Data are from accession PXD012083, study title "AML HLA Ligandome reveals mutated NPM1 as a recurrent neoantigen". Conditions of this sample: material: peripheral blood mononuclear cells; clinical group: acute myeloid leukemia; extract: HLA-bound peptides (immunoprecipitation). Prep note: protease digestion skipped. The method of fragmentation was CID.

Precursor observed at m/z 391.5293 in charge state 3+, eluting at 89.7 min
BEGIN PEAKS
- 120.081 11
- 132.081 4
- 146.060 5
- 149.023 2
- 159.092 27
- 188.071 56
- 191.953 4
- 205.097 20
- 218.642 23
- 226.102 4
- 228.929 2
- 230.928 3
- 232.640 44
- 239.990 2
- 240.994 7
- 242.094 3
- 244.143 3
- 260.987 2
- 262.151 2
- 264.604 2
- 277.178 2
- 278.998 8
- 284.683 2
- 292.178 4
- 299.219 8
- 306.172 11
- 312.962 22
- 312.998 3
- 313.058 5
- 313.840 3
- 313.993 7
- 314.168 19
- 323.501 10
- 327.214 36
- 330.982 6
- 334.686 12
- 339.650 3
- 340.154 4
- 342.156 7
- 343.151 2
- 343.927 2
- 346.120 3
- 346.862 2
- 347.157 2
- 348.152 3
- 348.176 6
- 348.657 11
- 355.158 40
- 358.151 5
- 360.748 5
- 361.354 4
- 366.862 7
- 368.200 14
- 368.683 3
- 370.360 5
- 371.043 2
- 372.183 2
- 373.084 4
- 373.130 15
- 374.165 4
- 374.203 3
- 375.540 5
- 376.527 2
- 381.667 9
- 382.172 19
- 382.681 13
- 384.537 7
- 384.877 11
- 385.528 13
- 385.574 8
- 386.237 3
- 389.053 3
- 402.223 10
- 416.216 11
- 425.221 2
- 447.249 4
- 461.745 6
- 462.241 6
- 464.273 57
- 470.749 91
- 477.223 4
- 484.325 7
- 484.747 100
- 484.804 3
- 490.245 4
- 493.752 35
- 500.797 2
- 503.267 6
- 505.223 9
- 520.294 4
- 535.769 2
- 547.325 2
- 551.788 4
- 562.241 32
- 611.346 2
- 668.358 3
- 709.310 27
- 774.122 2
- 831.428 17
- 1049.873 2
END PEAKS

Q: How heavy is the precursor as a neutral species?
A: 1171.566 Da, calculated as (m/z − 1.00728) × 3.

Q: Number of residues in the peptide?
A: It has 9 residues.

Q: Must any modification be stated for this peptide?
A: No, there is none to report.

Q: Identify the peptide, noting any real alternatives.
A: RVAHFGYHW
Certainty: secure
Other candidates: nothing close

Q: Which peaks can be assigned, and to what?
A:
484.747 → b8^2
464.273 → b4
232.640 → b4^2
355.158 → y5^2
327.214 → b3
562.241 → y4
159.092 → imm. W
709.310 → y5
205.097 → y1
831.428 → b7
385.528 → p-H2O^3
334.686 → b6^2
120.081 → b2-NH3^2
306.172 → b5^2
416.216 → b7^2
505.223 → y3
299.219 → a3
342.156 → y2
358.151 → internal GYH
447.249 → b4-NH3
668.358 → b6
611.346 → b5